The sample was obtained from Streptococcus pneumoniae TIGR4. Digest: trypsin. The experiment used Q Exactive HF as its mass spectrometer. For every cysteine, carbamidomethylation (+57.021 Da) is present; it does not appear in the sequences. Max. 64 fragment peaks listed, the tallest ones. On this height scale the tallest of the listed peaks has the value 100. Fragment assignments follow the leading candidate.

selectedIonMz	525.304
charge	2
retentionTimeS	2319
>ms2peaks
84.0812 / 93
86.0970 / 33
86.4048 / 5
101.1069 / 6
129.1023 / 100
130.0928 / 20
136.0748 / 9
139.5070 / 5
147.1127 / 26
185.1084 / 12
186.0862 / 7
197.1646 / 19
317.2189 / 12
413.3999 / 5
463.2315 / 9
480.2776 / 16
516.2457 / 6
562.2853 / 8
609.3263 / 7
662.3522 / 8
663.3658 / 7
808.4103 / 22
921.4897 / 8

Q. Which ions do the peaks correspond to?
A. 147.1127 y1 +K | 317.2189 y3 +GL | 480.2776 y4 +Y | 609.3263 y5 +E | 808.4103 y7 +AQ | 921.4897 y8 +I | 129.1023 y1-H2O | 101.1069 a1 | 84.0812 imm K-NH3 | 86.0970 imm L/I | 136.0748 imm Y

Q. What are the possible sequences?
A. {"KIAQEYGLK": 0.99}

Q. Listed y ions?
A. y1, y3, y4, y5, y7 and y8.